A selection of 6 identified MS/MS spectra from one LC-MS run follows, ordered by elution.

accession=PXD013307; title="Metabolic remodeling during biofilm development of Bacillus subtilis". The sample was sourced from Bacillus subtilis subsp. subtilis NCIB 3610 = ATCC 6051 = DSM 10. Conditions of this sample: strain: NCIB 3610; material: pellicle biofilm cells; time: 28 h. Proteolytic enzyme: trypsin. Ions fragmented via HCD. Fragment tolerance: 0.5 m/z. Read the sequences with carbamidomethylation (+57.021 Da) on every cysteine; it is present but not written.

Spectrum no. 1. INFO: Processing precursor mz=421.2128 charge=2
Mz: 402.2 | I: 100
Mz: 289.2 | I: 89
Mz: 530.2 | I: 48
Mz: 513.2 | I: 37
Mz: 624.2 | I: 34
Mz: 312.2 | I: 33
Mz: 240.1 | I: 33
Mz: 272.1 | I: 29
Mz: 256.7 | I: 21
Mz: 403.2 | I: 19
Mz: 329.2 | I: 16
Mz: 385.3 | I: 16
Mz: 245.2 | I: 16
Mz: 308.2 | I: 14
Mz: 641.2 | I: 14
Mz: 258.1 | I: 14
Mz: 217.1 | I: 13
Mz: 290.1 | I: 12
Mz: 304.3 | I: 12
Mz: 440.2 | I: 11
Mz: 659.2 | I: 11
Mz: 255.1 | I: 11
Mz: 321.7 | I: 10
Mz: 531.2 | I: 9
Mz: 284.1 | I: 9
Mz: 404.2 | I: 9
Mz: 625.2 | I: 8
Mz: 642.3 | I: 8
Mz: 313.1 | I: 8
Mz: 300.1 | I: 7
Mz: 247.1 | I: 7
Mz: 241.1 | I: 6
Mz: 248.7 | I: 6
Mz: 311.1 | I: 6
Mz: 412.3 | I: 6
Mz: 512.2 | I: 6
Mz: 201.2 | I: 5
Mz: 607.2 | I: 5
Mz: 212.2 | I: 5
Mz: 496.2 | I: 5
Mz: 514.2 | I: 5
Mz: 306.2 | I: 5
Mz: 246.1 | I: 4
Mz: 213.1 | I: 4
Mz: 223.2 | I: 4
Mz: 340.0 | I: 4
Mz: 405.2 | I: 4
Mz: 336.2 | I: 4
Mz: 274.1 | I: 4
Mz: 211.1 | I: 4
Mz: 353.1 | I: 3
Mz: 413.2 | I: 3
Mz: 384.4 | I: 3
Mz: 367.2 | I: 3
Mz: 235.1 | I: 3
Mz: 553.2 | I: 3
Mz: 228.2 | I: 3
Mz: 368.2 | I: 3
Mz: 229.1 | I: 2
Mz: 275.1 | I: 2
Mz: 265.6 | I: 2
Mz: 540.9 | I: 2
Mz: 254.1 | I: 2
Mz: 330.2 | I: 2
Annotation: 289.2 y2, 402.2 y3, 530.2 y4, 659.2 y5, 312.2 b3, 440.2 b4, 553.2 b5, 272.1 y2-NH3, 284.1 a3, 403.2 y3+i, 531.2 y4+i
Best match: [Gln->pyro-Glu]-QAEQLNR - probable, 95%
Mods: cyclisation to pyroglutamate on the N-terminus | Monoisotopic mass: 840.4090 Da | Share of listed intensity explained: 45% | Taxon: Bacillus subtilis | Stretches of unproven order: Q1-A2, N6-R7

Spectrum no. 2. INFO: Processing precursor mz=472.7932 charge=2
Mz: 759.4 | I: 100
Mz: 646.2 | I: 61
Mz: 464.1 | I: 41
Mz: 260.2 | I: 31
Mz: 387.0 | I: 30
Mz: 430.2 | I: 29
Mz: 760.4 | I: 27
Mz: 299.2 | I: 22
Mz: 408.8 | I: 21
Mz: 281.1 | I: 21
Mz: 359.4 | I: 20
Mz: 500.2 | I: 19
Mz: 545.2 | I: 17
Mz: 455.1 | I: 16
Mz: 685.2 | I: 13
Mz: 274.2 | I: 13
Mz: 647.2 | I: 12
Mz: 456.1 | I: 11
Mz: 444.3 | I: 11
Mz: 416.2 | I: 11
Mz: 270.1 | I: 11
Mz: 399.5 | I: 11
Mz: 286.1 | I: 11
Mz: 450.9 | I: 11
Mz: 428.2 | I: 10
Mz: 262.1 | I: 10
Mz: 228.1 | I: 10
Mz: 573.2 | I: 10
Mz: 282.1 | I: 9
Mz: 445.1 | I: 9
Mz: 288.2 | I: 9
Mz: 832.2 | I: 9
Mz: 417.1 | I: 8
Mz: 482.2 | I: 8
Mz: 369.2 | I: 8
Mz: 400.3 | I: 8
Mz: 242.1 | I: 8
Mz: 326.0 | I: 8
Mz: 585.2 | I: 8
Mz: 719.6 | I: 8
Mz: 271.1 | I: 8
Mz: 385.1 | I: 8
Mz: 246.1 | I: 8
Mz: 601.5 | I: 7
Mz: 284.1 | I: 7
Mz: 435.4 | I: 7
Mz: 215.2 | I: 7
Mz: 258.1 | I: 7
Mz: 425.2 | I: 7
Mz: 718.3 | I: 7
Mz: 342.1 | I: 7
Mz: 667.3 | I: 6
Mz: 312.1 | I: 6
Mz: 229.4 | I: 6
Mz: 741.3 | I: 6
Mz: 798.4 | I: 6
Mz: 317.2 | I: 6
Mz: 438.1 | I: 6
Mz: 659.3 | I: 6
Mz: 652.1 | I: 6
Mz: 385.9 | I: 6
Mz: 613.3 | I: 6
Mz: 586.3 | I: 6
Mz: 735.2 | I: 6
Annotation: 260.2 y2, 430.2 y4, 545.2 y5, 646.2 y6, 759.4 y7, 444.3 y8^2, 299.2 b3, 685.2 b7, 798.4 b8, 242.1 y2-H2O, 741.3 y7-H2O, 281.1 b3-H2O, 667.3 b7-H2O, 464.1 p-H2O^2, 647.2 y6+i, 760.4 y7+i
Best match: GKLTDGLIK - secure, 99%
Mods: none | Monoisotopic mass: 943.5702 Da | Share of listed intensity explained: 48% | Taxon: Bacillus subtilis | Stretches of unproven order: G6-L7

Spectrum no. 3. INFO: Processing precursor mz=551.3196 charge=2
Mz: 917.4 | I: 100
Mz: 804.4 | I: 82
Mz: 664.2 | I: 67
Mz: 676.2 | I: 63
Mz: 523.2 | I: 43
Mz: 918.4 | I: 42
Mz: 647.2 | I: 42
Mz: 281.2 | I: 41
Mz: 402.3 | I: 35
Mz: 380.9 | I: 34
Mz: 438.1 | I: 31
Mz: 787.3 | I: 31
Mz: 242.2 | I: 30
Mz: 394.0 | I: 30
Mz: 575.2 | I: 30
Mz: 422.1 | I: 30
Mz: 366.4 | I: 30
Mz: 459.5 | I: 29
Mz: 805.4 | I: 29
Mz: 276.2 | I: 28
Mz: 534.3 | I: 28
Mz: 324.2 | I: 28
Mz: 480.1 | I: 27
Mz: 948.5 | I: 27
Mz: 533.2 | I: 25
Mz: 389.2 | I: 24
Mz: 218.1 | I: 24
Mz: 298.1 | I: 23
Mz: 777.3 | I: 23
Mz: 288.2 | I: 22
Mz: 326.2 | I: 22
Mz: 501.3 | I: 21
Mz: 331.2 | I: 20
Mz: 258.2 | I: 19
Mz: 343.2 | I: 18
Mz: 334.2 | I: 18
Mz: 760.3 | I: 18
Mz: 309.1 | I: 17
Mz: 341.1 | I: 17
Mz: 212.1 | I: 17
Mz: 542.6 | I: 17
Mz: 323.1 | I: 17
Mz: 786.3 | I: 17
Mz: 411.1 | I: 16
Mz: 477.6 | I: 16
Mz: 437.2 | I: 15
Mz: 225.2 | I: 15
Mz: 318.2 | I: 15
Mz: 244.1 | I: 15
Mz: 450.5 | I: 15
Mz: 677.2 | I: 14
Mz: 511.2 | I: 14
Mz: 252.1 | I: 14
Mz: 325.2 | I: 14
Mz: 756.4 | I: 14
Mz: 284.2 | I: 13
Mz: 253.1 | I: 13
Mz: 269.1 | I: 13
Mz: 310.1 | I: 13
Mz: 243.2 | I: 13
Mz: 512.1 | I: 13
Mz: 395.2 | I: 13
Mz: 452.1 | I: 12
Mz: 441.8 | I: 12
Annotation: 276.2 y2, 389.2 y3, 575.2 y4, 288.2 y4^2, 676.2 y5, 804.4 y6, 917.4 y7, 298.1 b3, 786.3 y6-H2O, 677.2 y5+i, 805.4 y6+i, 918.4 y7+i
Best match: ALLQTWIEK - secure, 99%
Mods: none | Monoisotopic mass: 1100.6230 Da | Share of listed intensity explained: 29% | Taxon: Bacillus subtilis | Stretches of unproven order: A1-L2, E8-K9

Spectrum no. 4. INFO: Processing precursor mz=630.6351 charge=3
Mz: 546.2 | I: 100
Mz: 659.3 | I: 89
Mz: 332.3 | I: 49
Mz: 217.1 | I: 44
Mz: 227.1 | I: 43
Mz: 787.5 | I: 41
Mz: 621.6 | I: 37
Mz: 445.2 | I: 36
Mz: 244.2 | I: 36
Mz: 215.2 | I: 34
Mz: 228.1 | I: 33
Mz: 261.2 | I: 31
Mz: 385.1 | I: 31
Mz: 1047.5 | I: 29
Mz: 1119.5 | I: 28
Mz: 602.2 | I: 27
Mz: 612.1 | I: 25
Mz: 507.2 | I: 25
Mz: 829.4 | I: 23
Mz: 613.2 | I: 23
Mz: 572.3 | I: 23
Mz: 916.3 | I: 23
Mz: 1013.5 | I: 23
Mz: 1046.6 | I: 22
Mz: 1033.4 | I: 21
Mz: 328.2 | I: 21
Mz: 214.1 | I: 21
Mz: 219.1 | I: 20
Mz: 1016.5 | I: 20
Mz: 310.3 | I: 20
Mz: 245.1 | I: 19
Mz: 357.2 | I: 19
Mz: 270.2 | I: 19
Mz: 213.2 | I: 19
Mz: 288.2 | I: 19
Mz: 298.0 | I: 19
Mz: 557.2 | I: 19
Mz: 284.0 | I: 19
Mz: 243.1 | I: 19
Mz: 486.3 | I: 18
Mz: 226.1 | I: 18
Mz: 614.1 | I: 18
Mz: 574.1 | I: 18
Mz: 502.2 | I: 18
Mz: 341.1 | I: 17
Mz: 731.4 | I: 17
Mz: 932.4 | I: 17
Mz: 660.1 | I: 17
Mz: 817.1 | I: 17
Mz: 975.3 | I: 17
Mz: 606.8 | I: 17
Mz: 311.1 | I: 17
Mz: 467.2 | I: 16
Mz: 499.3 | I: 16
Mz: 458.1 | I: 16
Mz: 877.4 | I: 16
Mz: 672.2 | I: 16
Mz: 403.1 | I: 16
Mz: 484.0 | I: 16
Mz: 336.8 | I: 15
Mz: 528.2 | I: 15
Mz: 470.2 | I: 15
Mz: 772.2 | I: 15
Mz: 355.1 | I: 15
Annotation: 288.2 y2, 546.2 y4, 659.3 y5, 787.5 y6, 916.3 y7, 1013.5 y8, 507.2 y8^2, 731.4 y12^2, 215.2 b4^2, 486.3 b5, 877.4 b8, 270.2 y2-H2O
Best match: NINSGEDFPEQLEELR - secure, 99%
Mods: none | Monoisotopic mass: 1888.8803 Da | Share of listed intensity explained: 27% | Taxon: Bacillus subtilis | Stretches of unproven order: N1-S4, E6-F8, L15-R16

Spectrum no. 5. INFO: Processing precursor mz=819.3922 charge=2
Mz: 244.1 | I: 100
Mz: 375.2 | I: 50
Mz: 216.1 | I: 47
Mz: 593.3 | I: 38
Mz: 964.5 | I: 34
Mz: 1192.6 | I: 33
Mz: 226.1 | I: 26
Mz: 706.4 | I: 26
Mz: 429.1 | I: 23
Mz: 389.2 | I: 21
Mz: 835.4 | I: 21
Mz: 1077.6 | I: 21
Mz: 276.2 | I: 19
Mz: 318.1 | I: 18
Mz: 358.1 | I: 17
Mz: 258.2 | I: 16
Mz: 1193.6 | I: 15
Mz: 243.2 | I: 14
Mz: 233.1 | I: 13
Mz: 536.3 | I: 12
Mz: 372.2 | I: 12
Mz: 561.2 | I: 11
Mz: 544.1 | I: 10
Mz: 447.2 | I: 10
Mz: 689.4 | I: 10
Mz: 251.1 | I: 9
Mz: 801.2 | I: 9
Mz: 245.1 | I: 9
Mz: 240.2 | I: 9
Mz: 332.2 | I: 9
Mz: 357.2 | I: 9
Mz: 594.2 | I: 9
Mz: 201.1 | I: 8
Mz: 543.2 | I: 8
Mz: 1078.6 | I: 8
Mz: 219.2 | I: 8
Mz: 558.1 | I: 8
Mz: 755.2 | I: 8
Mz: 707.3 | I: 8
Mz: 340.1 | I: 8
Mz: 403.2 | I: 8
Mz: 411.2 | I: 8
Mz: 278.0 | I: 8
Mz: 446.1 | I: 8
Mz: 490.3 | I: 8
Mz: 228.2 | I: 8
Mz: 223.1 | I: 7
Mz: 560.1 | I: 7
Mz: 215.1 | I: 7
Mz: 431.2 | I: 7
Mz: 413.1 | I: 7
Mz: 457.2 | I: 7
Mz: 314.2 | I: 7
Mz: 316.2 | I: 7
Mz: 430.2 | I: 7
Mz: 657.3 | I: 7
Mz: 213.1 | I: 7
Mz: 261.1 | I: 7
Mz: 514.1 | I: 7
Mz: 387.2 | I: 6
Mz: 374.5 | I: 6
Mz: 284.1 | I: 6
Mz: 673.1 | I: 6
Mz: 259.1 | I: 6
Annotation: 276.2 y2, 389.2 y3, 536.3 y4, 593.3 y5, 706.4 y6, 835.4 y7, 964.5 y8, 1077.6 y9, 1192.6 y10, 244.1 b2, 375.2 b3, 446.1 b4, 561.2 b5, 258.2 y2-H2O, 372.2 y3-NH3, 689.4 y6-NH3, 226.1 b2-H2O, 357.2 b3-H2O, 358.1 b3-NH3, 429.1 b4-NH3, 543.2 b5-H2O, 544.1 b5-NH3, 657.3 b6-NH3, 216.1 a2, 430.2 b4-NH3+i, 594.2 y5+i, 707.3 y6+i, 1078.6 y9+i, 1193.6 y10+i
Best match: NEMADLEELGFIEK - secure, 99%
Mods: none | Monoisotopic mass: 1636.7654 Da | Share of listed intensity explained: 68% | Taxon: Bacillus subtilis | Stretches of unproven order: N1-E2, E13-K14

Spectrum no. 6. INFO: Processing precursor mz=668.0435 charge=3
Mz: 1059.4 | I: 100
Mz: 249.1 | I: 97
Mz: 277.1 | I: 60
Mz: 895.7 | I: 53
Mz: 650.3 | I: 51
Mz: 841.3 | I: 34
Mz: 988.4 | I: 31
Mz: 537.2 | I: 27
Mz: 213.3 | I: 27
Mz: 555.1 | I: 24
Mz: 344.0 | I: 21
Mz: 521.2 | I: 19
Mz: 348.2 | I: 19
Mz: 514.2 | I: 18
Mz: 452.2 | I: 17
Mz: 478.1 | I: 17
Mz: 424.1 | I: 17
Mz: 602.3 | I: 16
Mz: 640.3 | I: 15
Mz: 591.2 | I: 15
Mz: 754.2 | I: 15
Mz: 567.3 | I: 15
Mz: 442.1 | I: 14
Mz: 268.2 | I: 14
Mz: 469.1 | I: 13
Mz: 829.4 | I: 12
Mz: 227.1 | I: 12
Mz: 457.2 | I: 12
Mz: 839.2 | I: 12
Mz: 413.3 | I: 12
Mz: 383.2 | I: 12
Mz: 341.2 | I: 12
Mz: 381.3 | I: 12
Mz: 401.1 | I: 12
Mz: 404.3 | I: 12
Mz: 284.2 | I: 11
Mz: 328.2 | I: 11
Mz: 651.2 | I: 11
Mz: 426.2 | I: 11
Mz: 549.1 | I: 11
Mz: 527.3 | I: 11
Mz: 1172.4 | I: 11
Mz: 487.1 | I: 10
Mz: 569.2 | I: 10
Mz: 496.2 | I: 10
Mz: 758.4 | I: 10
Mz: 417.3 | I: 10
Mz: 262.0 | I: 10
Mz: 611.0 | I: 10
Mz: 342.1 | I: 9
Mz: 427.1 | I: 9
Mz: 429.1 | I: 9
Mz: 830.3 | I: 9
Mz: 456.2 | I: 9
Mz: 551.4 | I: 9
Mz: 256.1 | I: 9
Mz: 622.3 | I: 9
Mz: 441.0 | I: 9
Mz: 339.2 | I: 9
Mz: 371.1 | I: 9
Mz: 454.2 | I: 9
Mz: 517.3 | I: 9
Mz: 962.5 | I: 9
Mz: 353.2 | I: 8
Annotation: 404.3 y3, 517.3 y4, 758.4 y7, 962.5 y9, 611.0 y11^2, 839.2 y15^2, 895.7 y16^2, 213.3 b2
Best match: IVLDDLIEEGFGALIKEK - probable, 90%
Mods: none | Monoisotopic mass: 2001.1034 Da | Share of listed intensity explained: 12% | Taxon: Bacillus subtilis | Stretches of unproven order: I1-V2, D4-I7, G10-F11, G12-L14, K16-K18